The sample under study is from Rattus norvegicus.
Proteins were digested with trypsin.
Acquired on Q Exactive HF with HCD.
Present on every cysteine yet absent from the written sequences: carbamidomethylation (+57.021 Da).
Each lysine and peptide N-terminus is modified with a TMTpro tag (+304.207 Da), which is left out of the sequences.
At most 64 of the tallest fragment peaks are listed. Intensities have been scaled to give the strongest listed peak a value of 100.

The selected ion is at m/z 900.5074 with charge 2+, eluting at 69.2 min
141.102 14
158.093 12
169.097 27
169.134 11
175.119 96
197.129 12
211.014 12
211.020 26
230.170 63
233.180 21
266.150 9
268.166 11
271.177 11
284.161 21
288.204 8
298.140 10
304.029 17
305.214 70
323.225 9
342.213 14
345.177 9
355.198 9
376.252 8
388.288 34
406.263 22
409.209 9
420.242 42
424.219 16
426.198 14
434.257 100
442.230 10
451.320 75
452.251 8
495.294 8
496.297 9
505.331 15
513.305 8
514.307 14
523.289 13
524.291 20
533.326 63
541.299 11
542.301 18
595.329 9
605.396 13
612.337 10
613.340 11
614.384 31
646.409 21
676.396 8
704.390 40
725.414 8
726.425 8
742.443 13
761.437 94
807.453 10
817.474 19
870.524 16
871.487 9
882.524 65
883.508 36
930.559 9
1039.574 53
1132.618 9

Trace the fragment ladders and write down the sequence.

The 2+ precursor ion, m/z 900.5074, has neutral mass 1799.000 Da.

y ions read from the C-terminal end; the starting point is water plus a proton (19.018):
y1 451.320: +432.302 = K(+304.21)
y2 614.384: +163.064 = Y
y3 742.443: +128.059 = Q
y4 871.487: +129.044 = E
y6 1039.574: +168.087 = tentatively A + P, order unknown
What is left from the last y ion to MH+: 760.43 = residues left unassigned

b ladder, read from the N-terminal end, beginning with a proton (1.007):
b1 434.257: +433.250 = E with the terminal +304.21
b2 533.326: +99.069 = V
b3 646.409: +113.083 = L/I
b4 761.437: +115.028 = D

Result: EVLD(168.087 Da)EQYK, incomplete where a mass is shown. Read L as L or I.

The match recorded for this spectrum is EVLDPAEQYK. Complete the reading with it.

PA accounts for the 168.087 gap (calc. 168.090).
Peptide mass: 1798.996 Da (calculated).

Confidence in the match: 0.99
Explained peaks: {"internal-PAE": 298.140, "whole tag": 305.214, "a1": 406.263, "internal-PAEQ": 426.198, "b1": 434.257, "y1": 451.320, "a2": 505.331, "b2": 533.326, "y2": 614.384, "b3": 646.409, "y3-17": 725.414, "y3": 742.443, "b4": 761.437, "y4": 871.487, "y6": 1039.574}